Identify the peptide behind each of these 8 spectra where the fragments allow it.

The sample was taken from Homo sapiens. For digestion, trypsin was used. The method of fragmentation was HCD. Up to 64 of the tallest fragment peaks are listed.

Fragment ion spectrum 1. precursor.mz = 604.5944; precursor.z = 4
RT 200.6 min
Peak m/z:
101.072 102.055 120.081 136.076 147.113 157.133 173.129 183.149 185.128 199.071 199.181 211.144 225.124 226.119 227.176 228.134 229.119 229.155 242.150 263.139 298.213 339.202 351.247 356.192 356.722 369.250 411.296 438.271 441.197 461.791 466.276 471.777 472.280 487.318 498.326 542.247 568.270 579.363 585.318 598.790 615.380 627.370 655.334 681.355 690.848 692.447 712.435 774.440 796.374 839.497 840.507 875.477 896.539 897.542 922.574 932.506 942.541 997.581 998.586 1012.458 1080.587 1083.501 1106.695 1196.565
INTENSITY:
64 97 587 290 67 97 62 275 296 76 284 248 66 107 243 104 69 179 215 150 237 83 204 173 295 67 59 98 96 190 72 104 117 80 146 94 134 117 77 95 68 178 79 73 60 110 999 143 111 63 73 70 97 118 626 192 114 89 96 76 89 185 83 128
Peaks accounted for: 147.11 y1, 487.32 y4, 615.38 y5, 712.44 y6, 356.72 y6²⁺, 922.57 y8, 461.79 y8²⁺, 1106.70 y10, 242.15 b2, 356.19 b3, 568.27 b5, 681.36 b6, 796.37 b7, 1012.46 b9, 1083.50 b10, 1196.57 b11, 225.12 b2-NH3, 298.21 internal ALL, 339.20 internal LPQ, 369.25 internal ALLA, 411.30 internal LLAL, 438.27 internal PQLV, 441.20 internal PDLD, 101.07 imm. Q, 102.06 imm. E
Top hit: LQNPDLDSEALLALPLPQLVQK
Est. probability: 99%
Lower-ranked matches: none in contention
Chemical formula: C109H183N27O34

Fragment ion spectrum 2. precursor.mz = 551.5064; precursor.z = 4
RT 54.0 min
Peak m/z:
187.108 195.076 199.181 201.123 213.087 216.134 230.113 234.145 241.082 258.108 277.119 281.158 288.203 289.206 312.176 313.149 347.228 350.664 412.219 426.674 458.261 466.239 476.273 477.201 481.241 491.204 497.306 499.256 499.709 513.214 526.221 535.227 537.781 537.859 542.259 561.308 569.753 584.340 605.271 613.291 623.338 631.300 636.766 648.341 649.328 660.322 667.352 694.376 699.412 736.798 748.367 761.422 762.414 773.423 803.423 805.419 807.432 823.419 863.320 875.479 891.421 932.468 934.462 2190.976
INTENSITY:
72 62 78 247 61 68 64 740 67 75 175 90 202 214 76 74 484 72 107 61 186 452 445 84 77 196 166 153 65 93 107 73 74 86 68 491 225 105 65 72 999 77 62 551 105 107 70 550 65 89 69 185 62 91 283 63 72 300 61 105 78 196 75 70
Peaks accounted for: 234.15 y2, 347.23 y3, 476.27 y4, 623.34 y5, 312.18 y5²⁺, 694.38 y6, 823.42 y7, 412.22 y7²⁺, 216.13 y2-H2O, 458.26 y4-H2O, 805.42 y7-H2O, 934.46 y8-NH3, 542.26 b5-H2O, 477.20 internal EAFE
Top hit: (+43.01)-QTTVSN(+0.98)SQQAYQEAFEISK
Est. probability: 20%
Lower-ranked matches: (+43.01)-QTTVSNSQQ(+0.98)AYQEAFEISK, probability 15%; (+43.01)-QTTVSNSQ(+0.98)QAYQEAFEISK, probability 15%; (+43.01)-QTTVSNSQQAYQ(+0.98)EAFEISK, probability 15%
The doubt is over which residue is modified.

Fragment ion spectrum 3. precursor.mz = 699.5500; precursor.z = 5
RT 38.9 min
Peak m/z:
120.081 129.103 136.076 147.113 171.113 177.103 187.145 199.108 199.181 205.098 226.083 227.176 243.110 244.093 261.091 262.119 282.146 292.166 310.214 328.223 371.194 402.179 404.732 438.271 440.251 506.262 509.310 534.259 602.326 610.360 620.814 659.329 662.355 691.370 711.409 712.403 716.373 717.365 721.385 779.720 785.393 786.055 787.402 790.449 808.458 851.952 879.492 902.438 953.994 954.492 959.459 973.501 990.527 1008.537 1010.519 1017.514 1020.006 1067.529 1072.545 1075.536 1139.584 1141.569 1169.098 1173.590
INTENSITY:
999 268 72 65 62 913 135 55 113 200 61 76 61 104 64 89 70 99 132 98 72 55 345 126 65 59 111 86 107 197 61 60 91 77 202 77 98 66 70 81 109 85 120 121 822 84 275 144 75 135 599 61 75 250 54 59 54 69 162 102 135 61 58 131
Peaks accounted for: 147.11 y1, 438.27 y3, 509.31 y4, 610.36 y5, 711.41 y6, 808.46 y7, 404.73 y7²⁺, 879.49 y8, 440.25 y8²⁺, 1008.54 y9, 1139.58 y10, 205.10 b2, 262.12 b3, 953.99 b18²⁺, 785.39 b22³⁺, 129.10 y1-H2O, 790.45 y7-H2O, 990.53 y9-H2O, 973.50 b19-H2O²⁺, 177.10 a2, 171.11 internal GI, 199.11 internal PT, 226.08 internal NE-H2O, 243.11 internal GGQ, 244.09 internal NE, 261.09 internal EM, 292.17 internal YK, 371.19 internal APTT, 534.26 internal PTTAY, 662.36 internal PTTAYK, 120.08 imm. F, 136.08 imm. Y, 954.49 b18²⁺ 13C
Top hit: GFGGQYGIQKDRVDKSAVGFNEMEAPTTAYKK with an M+1 precursor
Est. probability: 80%
Lower-ranked matches: none in contention

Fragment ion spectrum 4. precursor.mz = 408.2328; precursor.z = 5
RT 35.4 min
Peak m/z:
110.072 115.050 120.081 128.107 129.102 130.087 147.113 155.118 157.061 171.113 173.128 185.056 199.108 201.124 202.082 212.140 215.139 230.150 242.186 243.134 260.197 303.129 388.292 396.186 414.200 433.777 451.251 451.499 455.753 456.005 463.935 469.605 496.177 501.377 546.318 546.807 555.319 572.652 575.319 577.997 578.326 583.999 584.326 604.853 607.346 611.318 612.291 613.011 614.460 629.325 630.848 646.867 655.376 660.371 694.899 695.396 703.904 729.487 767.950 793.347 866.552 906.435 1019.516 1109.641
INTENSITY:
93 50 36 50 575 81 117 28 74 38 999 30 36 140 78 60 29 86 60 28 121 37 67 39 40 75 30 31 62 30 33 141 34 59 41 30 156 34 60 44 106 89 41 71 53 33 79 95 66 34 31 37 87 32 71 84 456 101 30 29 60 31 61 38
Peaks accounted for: 147.11 y1, 260.20 y2, 388.29 y3, 501.38 y4, 614.46 y5, 729.49 y6, 866.55 y7, 433.78 y7²⁺, 1109.64 y9, 555.32 y9²⁺, 604.85 y10²⁺, 655.38 y11²⁺, 703.90 y12²⁺, 469.61 y12³⁺, 767.95 y13²⁺, 584.00 y15³⁺, 613.01 y16³⁺, 201.12 b2, 129.10 y1-H2O, 130.09 y1-NH3, 242.19 y2-H2O, 546.32 y9-H2O²⁺, 546.81 y9-NH3²⁺, 646.87 y11-NH3²⁺, 694.90 y12-H2O²⁺, 695.40 y12-NH3²⁺, 455.75 b9-H2O²⁺, 173.13 a2, 171.11 internal PT-CO, 199.11 internal PT, 202.08 internal SN, 212.14 internal TK-H2O, 230.15 internal TK, 303.13 internal SNT, 496.18 internal NEHD, 110.07 imm. H
Top hit: SLSNTKPTVNEHDLLKLK
Est. probability: 99%
Lower-ranked matches: none in contention
Chemical formula: C89H153N25O29

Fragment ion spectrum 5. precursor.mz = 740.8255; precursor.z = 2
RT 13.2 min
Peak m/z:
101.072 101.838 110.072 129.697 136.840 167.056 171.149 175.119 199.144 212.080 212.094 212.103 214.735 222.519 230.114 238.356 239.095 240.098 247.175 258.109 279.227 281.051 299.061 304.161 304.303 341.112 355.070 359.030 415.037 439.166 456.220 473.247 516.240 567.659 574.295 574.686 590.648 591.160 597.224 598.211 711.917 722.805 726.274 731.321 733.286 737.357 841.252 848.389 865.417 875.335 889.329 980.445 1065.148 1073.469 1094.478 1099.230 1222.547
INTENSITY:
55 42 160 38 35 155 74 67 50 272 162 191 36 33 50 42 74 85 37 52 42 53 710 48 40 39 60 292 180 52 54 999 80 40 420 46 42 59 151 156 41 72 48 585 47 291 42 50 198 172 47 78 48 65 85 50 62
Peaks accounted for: 175.12 y1, 473.25 y4, 574.30 y5, 737.36 y6, 865.42 y7, 980.45 y8, 1094.48 y9, 1222.55 y10, 258.11 b2, 456.22 y4-NH3, 848.39 y7-NH3, 240.10 b2-H2O, 597.22 b5-H2O, 598.21 b5-NH3, 726.27 b6-NH3, 889.33 b7-NH3, 101.07 a1, 230.11 a2, 731.32 prec-H2O²⁺
Top hit: QEQNDQYTPSNR with an M+1 precursor
Est. probability: 90%
Lower-ranked matches: none in contention
Chemical formula: C59H90N20O25

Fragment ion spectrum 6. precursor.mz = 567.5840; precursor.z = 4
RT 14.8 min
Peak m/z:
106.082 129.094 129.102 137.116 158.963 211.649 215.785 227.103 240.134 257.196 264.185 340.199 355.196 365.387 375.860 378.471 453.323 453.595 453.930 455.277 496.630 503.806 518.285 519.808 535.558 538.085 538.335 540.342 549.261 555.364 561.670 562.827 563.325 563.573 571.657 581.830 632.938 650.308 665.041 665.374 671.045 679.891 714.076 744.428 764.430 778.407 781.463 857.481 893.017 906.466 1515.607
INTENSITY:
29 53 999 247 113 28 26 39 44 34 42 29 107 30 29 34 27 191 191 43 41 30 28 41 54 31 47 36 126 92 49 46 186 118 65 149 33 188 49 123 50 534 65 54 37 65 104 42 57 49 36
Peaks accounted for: 549.26 y5, 650.31 y6, 778.41 y7, 906.47 y8, 581.83 y10²⁺, 679.89 y12²⁺, 453.60 y12³⁺, 571.66 y15³⁺, 671.05 y18³⁺, 535.56 y19⁴⁺, 257.20 b2, 129.10 b2²⁺, 555.36 b5, 781.46 b7, 455.28 b8²⁺, 503.81 b9²⁺, 538.34 b5-NH3, 764.43 b7-NH3, 563.33 prec-NH3⁴⁺, 227.10 internal PE, 355.20 internal PEK, 453.93 y12³⁺ 13C, 563.57 prec-NH3⁴⁺ 13C
Top hit: KKQVAPEKPVKKQKTGETSR
Est. probability: 99%
Lower-ranked matches: none in contention
Chemical formula: C98H175N31O30

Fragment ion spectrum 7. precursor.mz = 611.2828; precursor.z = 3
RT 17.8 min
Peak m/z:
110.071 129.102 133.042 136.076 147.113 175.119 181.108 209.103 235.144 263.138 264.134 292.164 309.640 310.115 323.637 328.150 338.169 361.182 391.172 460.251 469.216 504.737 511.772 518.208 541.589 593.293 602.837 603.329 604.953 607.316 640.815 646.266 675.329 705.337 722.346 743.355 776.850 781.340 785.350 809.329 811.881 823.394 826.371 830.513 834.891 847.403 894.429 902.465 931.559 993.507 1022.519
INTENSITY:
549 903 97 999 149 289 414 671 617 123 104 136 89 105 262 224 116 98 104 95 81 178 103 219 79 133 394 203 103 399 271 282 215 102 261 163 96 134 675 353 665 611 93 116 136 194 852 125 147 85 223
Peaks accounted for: 175.12 y1, 361.18 y3, 460.25 y4, 607.32 y5, 722.35 y6, 823.39 y7, 894.43 y8, 1022.52 y9, 511.77 y9²⁺, 593.29 y10²⁺, 743.36 y13²⁺, 811.88 y14²⁺, 541.59 y14³⁺, 847.40 y15²⁺, 209.10 b2, 518.21 b5, 646.27 b6, 323.64 b6²⁺, 809.33 b7, 469.22 b8²⁺, 504.74 b9²⁺, 328.15 b3-H2O, 181.11 a2, 781.34 a7, 604.95 prec-H2O³⁺, 292.16 internal YK, 310.12 internal HGD, 110.07 imm. H, 136.08 imm. Y
Top hit: HAHGDQYKATDFVADR with an M+1 precursor
Est. probability: 90%
Lower-ranked matches: none in contention
Chemical formula: C79H115N25O26

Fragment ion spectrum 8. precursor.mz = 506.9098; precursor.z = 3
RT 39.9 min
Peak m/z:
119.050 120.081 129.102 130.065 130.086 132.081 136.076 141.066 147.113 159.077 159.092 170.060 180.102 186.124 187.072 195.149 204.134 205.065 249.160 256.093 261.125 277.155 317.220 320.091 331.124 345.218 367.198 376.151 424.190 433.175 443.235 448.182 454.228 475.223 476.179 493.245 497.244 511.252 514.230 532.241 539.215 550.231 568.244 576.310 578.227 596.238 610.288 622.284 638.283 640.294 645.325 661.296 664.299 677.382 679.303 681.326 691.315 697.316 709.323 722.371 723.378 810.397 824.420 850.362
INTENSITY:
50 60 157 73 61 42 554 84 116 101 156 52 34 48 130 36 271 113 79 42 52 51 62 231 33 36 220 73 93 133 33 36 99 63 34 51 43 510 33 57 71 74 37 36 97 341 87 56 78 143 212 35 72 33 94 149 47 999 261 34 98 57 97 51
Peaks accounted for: 147.11 y1, 204.13 y2, 367.20 y3, 454.23 y4, 511.25 y5, 640.29 y6, 697.32 y7, 810.40 y8, 277.16 b2, 424.19 b3, 596.24 b5, 709.32 b6, 129.10 y1-H2O, 130.09 y1-NH3, 186.12 y2-H2O, 493.25 y5-H2O, 622.28 y6-H2O, 679.30 y7-H2O, 532.24 b5-CH4SO, 578.23 b5-H2O, 645.33 b6-CH4SO, 691.32 b6-H2O, 249.16 a2, 568.24 a5, 681.33 a6, 159.08 internal GE-CO, 187.07 internal GE, 205.07 internal M(+15.99)G, 261.13 internal LM(+15.99), 320.09 internal M(+15.99)GD, 331.12 internal GEGS, 433.18 internal LM(+15.99)GD, 136.08 imm. Y
Top hit: YLM(+15.99)GDLLGEGSYGK
Est. probability: 99%
Lower-ranked matches: none in contention
Chemical formula: C67H103N15O23S